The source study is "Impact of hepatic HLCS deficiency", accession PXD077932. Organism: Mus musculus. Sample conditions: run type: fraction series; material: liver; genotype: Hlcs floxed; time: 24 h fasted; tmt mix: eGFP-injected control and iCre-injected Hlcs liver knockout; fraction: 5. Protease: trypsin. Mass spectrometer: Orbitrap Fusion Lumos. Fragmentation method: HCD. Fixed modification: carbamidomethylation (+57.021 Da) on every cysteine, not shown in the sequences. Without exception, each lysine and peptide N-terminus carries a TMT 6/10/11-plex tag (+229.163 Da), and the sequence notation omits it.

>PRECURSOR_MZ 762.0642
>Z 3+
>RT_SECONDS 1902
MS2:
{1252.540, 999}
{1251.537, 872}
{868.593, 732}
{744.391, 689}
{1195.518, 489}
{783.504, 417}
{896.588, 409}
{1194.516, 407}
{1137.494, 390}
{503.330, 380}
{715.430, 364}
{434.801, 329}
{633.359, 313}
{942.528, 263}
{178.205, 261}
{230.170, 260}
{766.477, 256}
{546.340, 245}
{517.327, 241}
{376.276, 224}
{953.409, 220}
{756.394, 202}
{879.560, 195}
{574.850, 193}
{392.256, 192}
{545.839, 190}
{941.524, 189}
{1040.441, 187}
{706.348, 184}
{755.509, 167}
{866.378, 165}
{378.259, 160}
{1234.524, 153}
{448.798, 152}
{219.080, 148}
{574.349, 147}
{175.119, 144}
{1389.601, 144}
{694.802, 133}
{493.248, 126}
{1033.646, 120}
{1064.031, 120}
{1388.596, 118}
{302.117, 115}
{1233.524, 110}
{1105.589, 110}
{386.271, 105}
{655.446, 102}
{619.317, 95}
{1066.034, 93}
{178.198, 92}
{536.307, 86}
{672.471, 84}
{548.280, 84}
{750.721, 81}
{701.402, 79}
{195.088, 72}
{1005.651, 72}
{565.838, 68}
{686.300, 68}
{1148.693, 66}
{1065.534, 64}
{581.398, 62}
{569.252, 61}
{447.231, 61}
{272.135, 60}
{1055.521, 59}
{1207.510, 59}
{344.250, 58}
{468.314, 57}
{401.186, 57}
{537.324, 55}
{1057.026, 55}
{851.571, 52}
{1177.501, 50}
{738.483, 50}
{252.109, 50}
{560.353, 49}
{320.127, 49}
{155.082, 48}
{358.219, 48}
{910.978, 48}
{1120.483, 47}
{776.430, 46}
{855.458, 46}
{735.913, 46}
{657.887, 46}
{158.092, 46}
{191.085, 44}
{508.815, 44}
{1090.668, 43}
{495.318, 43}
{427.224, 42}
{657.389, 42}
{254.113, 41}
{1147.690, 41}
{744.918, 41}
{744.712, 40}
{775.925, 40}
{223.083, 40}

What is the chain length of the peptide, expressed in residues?
20 residues.

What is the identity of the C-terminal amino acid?
Arginine (R)

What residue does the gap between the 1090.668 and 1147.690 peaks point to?
A gap of 57.022 fits glycine (G), residue mass 57.021.

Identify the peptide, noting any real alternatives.
RVLGQLHGGPSSCSATGTNR
Match confidence: 0.99

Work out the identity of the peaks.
[(155.08, "int. GP"), (158.09, "y1-NH3"), (175.12, "y1"), (195.09, "int. HG"), (230.17, "intact tag"), (252.11, "int. HGG"), (272.14, "y2-NH3"), (386.27, "b1"), (392.26, "b5++"), (447.23, "y4"), (448.80, "b6++"), (468.31, "b2-NH3"), (508.82, "b7-NH3++"), (517.33, "b7++"), (537.32, "b8-NH3++"), (545.84, "b8++"), (546.34, "b8++ isotope"), (548.28, "y5"), (565.84, "b9-NH3++"), (569.25, "y11++"), (574.35, "b9++"), (574.85, "b9++ isotope"), (581.40, "b3-NH3"), (619.32, "y6"), (655.45, "b4"), (657.39, "b11-H2O++"), (657.89, "b11-H2O++ isotope"), (694.80, "y14++"), (706.35, "y7"), (755.51, "a5"), (756.39, "precursor-NH3+++"), (766.48, "b5-NH3"), (783.50, "b5"), (866.38, "y8"), (868.59, "a6"), (879.56, "b6-NH3"), (896.59, "b6"), (953.41, "y9"), (1005.65, "a7"), (1033.65, "b7"), (1040.44, "y10"), (1090.67, "b8"), (1137.49, "y11"), (1147.69, "b9"), (1177.50, "y12-NH3"), (1194.52, "y12"), (1195.52, "y12 isotope"), (1233.52, "y13-H2O"), (1234.52, "y13-H2O isotope"), (1251.54, "y13"), (1252.54, "y13 isotope"), (1388.60, "y14"), (1389.60, "y14 isotope")]

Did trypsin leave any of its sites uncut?
1 missed, following R1.

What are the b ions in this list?
b1, b4, b5, b6, b7, b8 and b9.

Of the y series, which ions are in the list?
y1, y4, y5, y6, y7, y8, y9, y10, y11, y12, y13 and y14.

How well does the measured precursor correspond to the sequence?
From the calculated m/z, 762.0641, an error of +0.1 ppm follows.